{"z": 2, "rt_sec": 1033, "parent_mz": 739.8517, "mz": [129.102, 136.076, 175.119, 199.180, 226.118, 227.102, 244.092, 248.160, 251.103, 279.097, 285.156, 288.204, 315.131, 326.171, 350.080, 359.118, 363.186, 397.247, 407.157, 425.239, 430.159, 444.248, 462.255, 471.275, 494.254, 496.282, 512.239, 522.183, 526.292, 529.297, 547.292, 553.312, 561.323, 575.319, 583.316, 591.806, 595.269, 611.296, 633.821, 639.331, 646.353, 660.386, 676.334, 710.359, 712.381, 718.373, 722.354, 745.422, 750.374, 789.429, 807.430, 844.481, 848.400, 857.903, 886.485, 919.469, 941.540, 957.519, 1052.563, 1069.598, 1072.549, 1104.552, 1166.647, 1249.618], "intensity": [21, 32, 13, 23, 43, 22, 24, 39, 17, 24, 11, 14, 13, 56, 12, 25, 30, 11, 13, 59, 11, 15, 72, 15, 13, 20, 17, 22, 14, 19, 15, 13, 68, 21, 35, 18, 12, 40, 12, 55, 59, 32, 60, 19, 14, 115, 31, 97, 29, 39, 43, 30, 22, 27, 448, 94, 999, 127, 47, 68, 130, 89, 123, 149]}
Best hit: YDQDAPEVVVDTK - confident
Mods: none | Source protein: Uncharacterized protein (PPAR00522_LOCUS2687, A0A7S0YAU0) | Location: 157-169 | Measured neutral mass: 1477.689 Da | Order not shown by the fragments: Y1-D2, T12-K13
Explained peaks: 248.160 is y2, 363.186 is y3, 462.255 is y4, 561.323 is y5, 660.386 is y6, 789.429 is y7, 886.485 is y8, 957.519 is y9, 1072.549 is y10, 279.097 is b2, 407.157 is b3, 522.183 is b4, 129.102 is y1-H2O, 444.248 is y4-H2O, 591.806 is y11-H2O^2+, 251.103 is a2, 315.131 is int. QDA, 326.171 is int. PEV, 359.118 is int. DQD, 425.239 is int. PEVV, 430.159 is int. DQDA, 639.331 is int. PEVVVD, 136.076 is Imm-Y

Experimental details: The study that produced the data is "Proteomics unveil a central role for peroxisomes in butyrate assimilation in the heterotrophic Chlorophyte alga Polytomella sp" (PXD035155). This sample is of Polytomella sp. SAG 198.80 origin. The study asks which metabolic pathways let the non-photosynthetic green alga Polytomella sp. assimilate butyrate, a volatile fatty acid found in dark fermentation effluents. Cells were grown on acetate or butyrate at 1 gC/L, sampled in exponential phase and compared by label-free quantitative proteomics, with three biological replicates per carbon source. Experimental condition: strain: SAG 198.80; material: cells; medium: HAP medium with acetate (1 gC/L); time: exponential growth phase. Digestion was done with trypsin. Recorded on Q Exactive HF.